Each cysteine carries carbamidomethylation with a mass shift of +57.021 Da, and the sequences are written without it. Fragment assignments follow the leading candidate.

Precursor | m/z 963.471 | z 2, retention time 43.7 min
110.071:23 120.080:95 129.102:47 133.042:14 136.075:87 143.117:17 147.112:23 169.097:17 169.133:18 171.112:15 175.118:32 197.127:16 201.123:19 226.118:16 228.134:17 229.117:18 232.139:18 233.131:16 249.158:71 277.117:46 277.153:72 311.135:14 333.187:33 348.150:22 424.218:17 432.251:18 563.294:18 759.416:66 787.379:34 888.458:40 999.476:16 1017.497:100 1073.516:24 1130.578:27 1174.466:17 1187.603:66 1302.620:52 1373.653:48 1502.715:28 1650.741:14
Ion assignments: 175.118 is y1; 232.139 is y2; 333.187 is y3; 432.251 is y4; 563.294 is y5; 759.416 is y7; 888.458 is y8; 1017.497 is y9; 1130.578 is y10; 1187.603 is y11; 1302.620 is y12; 1373.653 is y13; 1502.715 is y14; 277.153 is b2; 424.218 is b3; 999.476 is y9-18; 249.158 is a2; 143.117 is int. GI-28; 169.133 is int. PV-28; 171.112 is int. GI; 197.127 is int. PV; 201.123 is int. VT; 277.117 is int. FE; 311.135 is int. YF; 120.080 is immonium F; 136.075 is immonium Y
Leading candidate: LYFEADGIEEPVMVTGR
Confidence in the match: almost certain
Also possible: none in contention
Elemental formula: C86H132N20O28S
Intensity explained: 78%
Bonds covered: 14 of 16
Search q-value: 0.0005
Observed mass: 1924.927 Da
Specificity: one end was not made by the enzyme

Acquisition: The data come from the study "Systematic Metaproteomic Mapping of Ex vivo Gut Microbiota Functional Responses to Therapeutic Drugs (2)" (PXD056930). The sample: organism: human gut metagenome; material: feces (ex vivo cultured gut microbiota). Enzyme used for proteolysis: trypsin. Acquired on Orbitrap Exploris 480 with HCD.